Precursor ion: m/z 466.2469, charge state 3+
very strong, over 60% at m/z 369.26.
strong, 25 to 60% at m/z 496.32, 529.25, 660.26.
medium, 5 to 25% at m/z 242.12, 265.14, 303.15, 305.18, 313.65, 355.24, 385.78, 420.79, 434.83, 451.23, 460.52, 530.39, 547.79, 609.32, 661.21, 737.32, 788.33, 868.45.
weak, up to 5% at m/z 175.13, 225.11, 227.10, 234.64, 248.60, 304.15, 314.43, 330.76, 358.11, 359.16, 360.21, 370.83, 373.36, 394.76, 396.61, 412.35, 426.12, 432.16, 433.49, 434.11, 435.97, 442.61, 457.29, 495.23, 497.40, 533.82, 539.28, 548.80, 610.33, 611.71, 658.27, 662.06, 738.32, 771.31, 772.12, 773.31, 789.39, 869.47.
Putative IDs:
1. [+229.1629]-EHLQMPEQR 0.99
Mods: a TMT 6/10/11-plex tag on the N-terminus; Molecular formula: C56[13C]4H98N17[15N]O18S; Theoretical neutral mass: 1395.7132 Da; Error: +4.1 ppm; Share of listed intensity explained: 84%; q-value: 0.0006; Protein match: Succinate dehydrogenase iron-sulfur subunit (sdhB, P07014); Species: Escherichia coli
Matched peaks: 248.60 b2^2+ | 265.14 y4^2+ | 303.15 y2 | 305.18 b3^2+ | 330.76 y5^2+ | 359.16 b1 | 369.26 b4^2+ | 385.78 y6-H2O^2+ | 432.16 y3 | 434.83 b5^2+ | 451.23 y7^2+ | 496.32 b2 | 497.40 b2 iso1 | 529.25 y4 | 530.39 y4 iso1 | 547.79 b7^2+ | 609.32 b3 | 610.33 b3 iso1 | 660.26 y5 | 661.21 y5 iso1 | 737.32 b4 | 738.32 b4 iso1 | 771.31 y6-NH3 | 772.12 y6-NH3 iso1 | 788.33 y6 | 789.39 y6 iso1 | 868.45 b5 | 869.47 b5 iso1

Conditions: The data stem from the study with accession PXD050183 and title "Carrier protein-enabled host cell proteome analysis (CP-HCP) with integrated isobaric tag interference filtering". The sample was taken from Escherichia coli. DH5-alpha E. coli grown in LB, lysed, trypsin-digested, TMT-labelled and multiplexed with varying carrier proteome and BSA; analysed on Orbitrap Fusion by data-dependent MS2 or SPS-MS3 with real-time search. Digestion enzyme: trypsin. Mass spectrometer: Orbitrap Fusion. Fragmentation method: CID. MS2 resolution: low (0.5 m/z tolerance).